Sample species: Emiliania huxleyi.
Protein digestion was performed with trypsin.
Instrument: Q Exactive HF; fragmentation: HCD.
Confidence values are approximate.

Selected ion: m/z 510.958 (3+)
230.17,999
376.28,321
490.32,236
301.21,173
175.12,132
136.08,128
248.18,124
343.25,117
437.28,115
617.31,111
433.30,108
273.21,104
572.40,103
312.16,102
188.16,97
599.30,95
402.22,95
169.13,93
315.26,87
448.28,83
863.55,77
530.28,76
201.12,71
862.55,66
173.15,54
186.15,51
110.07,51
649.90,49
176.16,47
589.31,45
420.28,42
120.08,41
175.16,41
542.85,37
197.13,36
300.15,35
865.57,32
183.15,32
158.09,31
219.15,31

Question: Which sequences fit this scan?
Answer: [TMT6plex]-GDQSPVDIGGK[TMT6plex]
Certainty: confident, 99%

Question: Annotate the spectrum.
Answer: y1 +K[TMT6plex] 376.28, y2 +G 433.30, y3 +G 490.32, b2 +[TMT6plex]-GD 402.22, b3 +Q 530.28, b4 +S 617.31, b4-18 599.30, a4 589.31, int(PVD) 312.16, intact tag 230.17

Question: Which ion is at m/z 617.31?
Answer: For m/z 617.31, the assignment is b4: the first 4 residues (GDQS), charge 1+.